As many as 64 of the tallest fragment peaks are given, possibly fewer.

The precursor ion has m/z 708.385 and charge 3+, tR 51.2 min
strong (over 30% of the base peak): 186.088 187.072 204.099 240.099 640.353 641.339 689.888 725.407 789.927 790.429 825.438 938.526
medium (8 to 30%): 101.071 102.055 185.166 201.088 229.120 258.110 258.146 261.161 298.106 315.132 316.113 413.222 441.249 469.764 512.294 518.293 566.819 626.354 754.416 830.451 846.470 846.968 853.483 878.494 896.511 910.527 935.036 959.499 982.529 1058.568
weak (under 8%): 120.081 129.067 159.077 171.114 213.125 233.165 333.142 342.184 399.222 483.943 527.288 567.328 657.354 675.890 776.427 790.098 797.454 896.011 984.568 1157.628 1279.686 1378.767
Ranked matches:
1. IHRAAFELPPFVAELVEQG (99%)
Formula: C99H151N25O27; Bonds covered: 11 of 18; Cleavage: one end was not made by the enzyme; Order not shown by the fragments: I1-E7, Q18-G19
What each peak is: 204.099: y2, 333.142: y3, 825.438: b7, 413.222: b7(2+), 938.526: b8, 469.764: b8(2+), 518.293: b9(2+), 566.819: b10(2+), 1279.686: b11, 640.353: b11(2+), 1378.767: b12, 689.888: b12(2+), 725.407: b13(2+), 789.927: b14(2+), 846.470: b15(2+), 896.011: b16(2+), 186.088: y2-H2O, 187.072: y2-NH3, 315.132: y3-H2O, 316.113: y3-NH3, 527.288: y5-H2O, 910.527: a8, 171.114: VA internal, 201.088: AE internal, 229.120: VE internal, 240.099: EQ-H2O internal, 258.110: EQ internal, 342.184: PPF internal, 441.249: PPFV internal, 101.071: Imm-Q, 102.055: Imm-E, 120.081: Imm-F, 790.429: b14(2+) 13C, 846.968: b15(2+) 13C, 896.511: b16(2+) 13C

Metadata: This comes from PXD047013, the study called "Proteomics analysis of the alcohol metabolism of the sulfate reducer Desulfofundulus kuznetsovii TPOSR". The sample was prepared from Desulfofundulus sp. TPOSR. Recorded for this sample: strain: TPOSR (DSM 110707); genome: GCF_011393055.1; material: cells; treatment: lactate (20 mM) as electron donor; time: mid-exponential phase. Protein cleavage by trypsin. MS2 spectra: HCD, acquired on Orbitrap Exploris 480.